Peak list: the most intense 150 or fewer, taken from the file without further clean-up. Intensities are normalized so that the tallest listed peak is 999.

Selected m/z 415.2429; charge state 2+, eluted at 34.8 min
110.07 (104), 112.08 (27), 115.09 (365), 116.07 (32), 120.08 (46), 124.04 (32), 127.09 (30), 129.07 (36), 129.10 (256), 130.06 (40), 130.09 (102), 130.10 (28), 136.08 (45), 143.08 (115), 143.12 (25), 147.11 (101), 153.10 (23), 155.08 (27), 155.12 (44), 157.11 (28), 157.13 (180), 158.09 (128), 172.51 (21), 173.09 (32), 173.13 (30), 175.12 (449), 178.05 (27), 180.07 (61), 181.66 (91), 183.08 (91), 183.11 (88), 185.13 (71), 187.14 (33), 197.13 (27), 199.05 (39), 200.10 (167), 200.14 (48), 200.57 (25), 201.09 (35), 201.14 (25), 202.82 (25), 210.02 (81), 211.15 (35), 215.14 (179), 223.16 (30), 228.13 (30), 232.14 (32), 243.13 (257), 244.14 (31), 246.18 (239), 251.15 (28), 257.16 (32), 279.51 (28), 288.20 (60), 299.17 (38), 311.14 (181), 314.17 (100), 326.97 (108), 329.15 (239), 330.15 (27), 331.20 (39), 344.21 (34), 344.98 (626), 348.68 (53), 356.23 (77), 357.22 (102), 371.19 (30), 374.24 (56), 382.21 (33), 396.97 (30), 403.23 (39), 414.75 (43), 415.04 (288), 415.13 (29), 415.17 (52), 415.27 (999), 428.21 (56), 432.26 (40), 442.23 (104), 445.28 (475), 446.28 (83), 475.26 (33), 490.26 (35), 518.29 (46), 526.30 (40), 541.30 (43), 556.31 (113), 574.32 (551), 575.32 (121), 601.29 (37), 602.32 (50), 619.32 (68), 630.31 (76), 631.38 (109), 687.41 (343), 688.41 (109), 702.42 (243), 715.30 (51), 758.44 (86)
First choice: AALEAQVK (very high)
Modifications: none
Elemental formula: C36H64N10O12
Theoretical neutral mass: 828.4705 Da
Error: +0.9 ppm
Neutral mass: 828.471 Da
Fragment annotation: 574.32 = y5; 445.28 = y4; 115.09 = a2; 687.41 = y6; 129.10 = y1-H2O; 329.15 = internal-EAQ; 246.18 = y2; 311.14 = internal-EAQ-H2O; 575.32 = y5 13C; 143.08 = b2; 556.31 = y5-H2O; 688.41 = y6 13C; 442.23 = internal-LEAQ; 130.09 = y1-NH3; 357.22 = y3-NH3; 147.11 = y1; 314.17 = internal-ALE; 758.44 = y7; 356.23 = y3-H2O; 428.21 = internal-EAQV; 374.24 = y3; 344.21 = y6++
Probable co-eluting peptide: VGAATETALKER (3+), giving 175.12 = y1; 228.13 = b3; 299.17 = b4; 432.26 = y3; 630.31 = b7

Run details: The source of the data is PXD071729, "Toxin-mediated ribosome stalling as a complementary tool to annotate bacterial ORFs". The sample was obtained from Mycobacterium tuberculosis H37Rv. Proteolytic enzyme: trypsin. Spectra were acquired on Orbitrap Eclipse.